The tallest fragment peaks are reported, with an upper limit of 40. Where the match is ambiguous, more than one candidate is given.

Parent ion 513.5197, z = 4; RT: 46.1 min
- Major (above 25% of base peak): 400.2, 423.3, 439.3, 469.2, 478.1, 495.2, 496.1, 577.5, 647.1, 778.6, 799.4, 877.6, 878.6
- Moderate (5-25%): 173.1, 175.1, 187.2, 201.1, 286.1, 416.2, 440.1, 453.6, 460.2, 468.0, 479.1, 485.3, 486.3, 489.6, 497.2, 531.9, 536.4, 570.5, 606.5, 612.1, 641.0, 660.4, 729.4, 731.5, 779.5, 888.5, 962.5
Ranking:
#1 LSQSHSNTGYVVNKLFEK 99%
Chemical formula: C91H143N25O29 | Precursor error: +0.7 ppm | Share of listed intensity explained: 30% | Backbone bonds with an ion: 9 of 17 | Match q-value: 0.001 | Residues whose order the peaks leave open: Q3-S4, H5-G9, Y10-V11, N13-K14, E17-K18
Peak assignments:
* 173.1 = a2
* 201.1 = b2
* 416.2 = b4
* 423.3 = y3
* 439.3 = y7^2+
* 536.4 = y4
* 570.5 = y9^2+
* 647.1 = y17^3+
* 778.6 = y6
* 779.5 = y6 13C
* 877.6 = y7
* 888.5 = b16^2+

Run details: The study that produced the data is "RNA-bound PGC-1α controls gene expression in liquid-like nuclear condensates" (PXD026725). Species of origin: Mus musculus. Digested with trypsin. Expect fragment mass errors of up to 0.5 m/z.